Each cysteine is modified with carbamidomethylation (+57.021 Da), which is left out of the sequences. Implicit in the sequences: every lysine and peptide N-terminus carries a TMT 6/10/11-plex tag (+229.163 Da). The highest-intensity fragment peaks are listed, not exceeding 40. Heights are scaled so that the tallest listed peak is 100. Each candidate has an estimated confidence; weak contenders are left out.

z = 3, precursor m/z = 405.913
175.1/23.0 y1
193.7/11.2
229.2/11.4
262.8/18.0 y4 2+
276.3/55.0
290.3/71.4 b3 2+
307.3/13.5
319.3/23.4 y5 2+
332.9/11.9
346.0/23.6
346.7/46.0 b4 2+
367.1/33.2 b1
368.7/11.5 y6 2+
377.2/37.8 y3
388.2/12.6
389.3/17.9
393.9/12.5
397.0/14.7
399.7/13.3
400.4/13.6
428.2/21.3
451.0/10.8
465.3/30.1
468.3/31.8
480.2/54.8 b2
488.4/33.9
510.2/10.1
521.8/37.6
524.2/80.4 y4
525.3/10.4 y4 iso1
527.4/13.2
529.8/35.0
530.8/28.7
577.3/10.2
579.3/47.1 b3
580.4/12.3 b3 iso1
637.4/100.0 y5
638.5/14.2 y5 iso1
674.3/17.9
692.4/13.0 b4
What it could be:
1. HIVIFAMR	99%
Molecular formula: C54[13C]4H95N14[15N]O11S
Explained intensity: 55%
Backbone bonds with an ion: 6 of 7
Protein match: Histone-lysine N-methyltransferase 2A (KMT2A, Q03164)
Location: 3925-3932
Measured neutral mass: 1214.717 Da
Residues whose order the peaks leave open: A6-M7

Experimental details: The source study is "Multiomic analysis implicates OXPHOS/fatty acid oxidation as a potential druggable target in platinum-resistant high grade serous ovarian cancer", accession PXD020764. The sample material stems from Homo sapiens. The sample: material: cells; health: high grade serous ovarian cancer; extract: acetyl-lysine peptide enrichment (acetylome); multiplexed conditions: cell line pairs (platinum-sensitive and resistant), carboplatin 8 h, 24 h or vehicle, plus bridge channel. Proteolysis was carried out with trypsin. Acquired on Orbitrap Fusion with CID. MS2 resolution: low (0.5 m/z tolerance).